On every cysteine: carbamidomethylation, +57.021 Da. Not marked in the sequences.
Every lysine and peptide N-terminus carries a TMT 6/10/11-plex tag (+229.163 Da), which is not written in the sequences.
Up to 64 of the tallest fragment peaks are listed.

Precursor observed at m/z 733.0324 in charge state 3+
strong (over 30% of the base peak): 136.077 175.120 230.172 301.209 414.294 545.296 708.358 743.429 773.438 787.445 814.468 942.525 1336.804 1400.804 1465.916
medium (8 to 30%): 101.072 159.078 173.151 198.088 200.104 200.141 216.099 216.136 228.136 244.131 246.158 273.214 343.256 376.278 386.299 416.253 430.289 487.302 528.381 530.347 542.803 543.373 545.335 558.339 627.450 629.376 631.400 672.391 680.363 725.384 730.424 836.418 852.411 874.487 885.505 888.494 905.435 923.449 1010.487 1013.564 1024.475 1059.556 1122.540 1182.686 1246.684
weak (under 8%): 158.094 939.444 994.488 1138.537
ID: no confident match
Precursor neutral mass: 2196.075 Da

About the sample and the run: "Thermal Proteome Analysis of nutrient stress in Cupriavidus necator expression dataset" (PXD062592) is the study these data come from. The sample was taken from Cupriavidus necator H16. Experimental condition: strain: H16; material: cells. Proteolytic enzyme: trypsin. Spectra were acquired on Q Exactive. Fragment m/z values are singly charged equivalents where a charge could be assigned, and as recorded otherwise.